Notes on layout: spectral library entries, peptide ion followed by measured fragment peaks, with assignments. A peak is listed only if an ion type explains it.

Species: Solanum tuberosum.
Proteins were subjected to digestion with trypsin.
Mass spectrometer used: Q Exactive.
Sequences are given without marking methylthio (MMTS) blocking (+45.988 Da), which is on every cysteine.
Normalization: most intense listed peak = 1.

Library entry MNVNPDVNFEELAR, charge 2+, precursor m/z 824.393
104.054 : 0.411 [imm. M]
120.082 : 0.125 [imm. F]
175.117 : 0.153 [y1]
212.105 : 0.058 [int(NP)]
214.118 : 0.204 [int(NV)]
246.094 : 1.000 [b2]
345.160 : 0.213 [b3]
359.236 : 0.081 [y3]
426.197 : 0.046 [int(VNPD)]
442.175 : 0.047 [b4-NH3]
459.206 : 0.047 [b4]
488.284 : 0.092 [y4]
595.299 : 0.088 [y10++]
617.326 : 0.066 [y5]
764.393 : 0.097 [y6]
861.411 : 0.037 [y7-NH3]
878.437 : 0.214 [y7]
977.506 : 0.265 [y8]
1092.534 : 0.095 [y9]
1189.585 : 0.686 [y10]
1303.628 : 0.168 [y11]
1402.696 : 0.044 [y12]
P(correct): 99%

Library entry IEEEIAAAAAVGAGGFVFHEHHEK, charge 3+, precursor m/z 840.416
102.056 : 0.183 [imm. E]
110.072 : 0.178 [imm. H]
120.082 : 0.187 [imm. F]
214.118 : 0.441 [int(AAA)]
215.139 : 0.932 [a2]
242.150 : 0.127 [int(AAV)]
243.134 : 1.000 [b2]
354.169 : 0.177 [b3-H2O]
372.177 : 0.469 [b3]
388.135 : 0.296 [int(EEE)]
413.213 : 0.266 [y3]
483.214 : 0.128 [b4-H2O]
501.220 : 0.390 [b4]
550.274 : 0.171 [y4]
726.344 : 0.232 [y13++]
775.877 : 0.159 [y14++]
811.397 : 0.132 [y15++]
816.374 : 0.150 [y6]
846.915 : 0.143 [y16++]
882.435 : 0.167 [y17++]
917.954 : 0.172 [y18++]
953.471 : 0.225 [y19++]
963.443 : 0.146 [y7]
1323.619 : 0.145 [y11]
1451.680 : 0.225 [y13]
P(correct): 99%

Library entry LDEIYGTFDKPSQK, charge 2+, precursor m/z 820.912
102.057 : 0.171 [imm. E]
120.082 : 0.321 [imm. F]
136.077 : 0.443 [imm. Y]
229.119 : 0.682 [b2]
244.131 : 0.304 [int(DK)]
245.079 : 0.212 [int(DE)]
330.166 : 0.107 [a3]
358.162 : 1.000 [b3]
362.203 : 0.066 [y3]
441.249 : 0.065 [y4-H2O]
459.257 : 0.481 [y4]
471.247 : 0.095 [b4]
702.376 : 0.074 [y6]
849.449 : 0.098 [y7]
950.501 : 0.076 [y8]
1007.516 : 0.330 [y9]
1170.581 : 0.334 [y10]
P(correct): 99%